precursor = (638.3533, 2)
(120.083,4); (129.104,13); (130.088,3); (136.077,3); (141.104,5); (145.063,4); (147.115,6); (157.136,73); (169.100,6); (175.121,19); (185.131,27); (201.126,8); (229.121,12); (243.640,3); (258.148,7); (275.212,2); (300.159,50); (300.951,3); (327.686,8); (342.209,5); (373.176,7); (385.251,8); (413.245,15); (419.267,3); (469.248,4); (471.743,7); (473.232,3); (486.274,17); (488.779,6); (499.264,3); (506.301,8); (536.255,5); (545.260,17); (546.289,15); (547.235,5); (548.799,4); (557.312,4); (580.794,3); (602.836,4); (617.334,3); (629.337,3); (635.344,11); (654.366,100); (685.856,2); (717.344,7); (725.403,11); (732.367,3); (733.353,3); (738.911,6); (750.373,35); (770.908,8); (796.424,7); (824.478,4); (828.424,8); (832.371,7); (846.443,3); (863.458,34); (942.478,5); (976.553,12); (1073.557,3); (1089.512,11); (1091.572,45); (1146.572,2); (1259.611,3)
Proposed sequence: AIDLLDESGSKK
Confidence in the match: near certain, 99%
Mods: none | Molecular formula: C54H94N14O21 | Intensity explained: 56% | Bonds covered: 10 of 11 | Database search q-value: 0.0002 | Measured neutral mass: 1274.692 Da | Order not fixed by the main ion series: G9-S10
Marked peaks:
* 129.104 = y1-H2O+
* 130.088 = y1-NH3+
* 145.063 = int. SG
* 147.115 = y1+
* 157.136 = a2+
* 185.131 = b2+
* 201.126 = int. ID-CO
* 229.121 = int. ID
* 275.212 = y2+
* 300.159 = b3+
* 342.209 = int. IDL
* 385.251 = a4+
* 413.245 = b4+
* 419.267 = y4+
* 488.779 = y9++
* 506.301 = y5+
* 546.289 = y10++
* 602.836 = y11++
* 617.334 = y6-H2O+
* 635.344 = y6+
* 732.367 = y7-H2O+
* 733.353 = y7-NH3+
* 750.373 = y7+
* 863.458 = y8+
* 976.553 = y9+
* 1073.557 = y10-H2O+
* 1091.572 = y10+

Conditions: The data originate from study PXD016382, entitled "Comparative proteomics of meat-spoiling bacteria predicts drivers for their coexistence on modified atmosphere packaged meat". Sample conditions: material: bacterial cells; medium: meat simulation medium; time: exponential growth phase. Digestion of the proteins employed trypsin. Peptides were fragmented with HCD and the spectra were recorded on Q Exactive HF-X.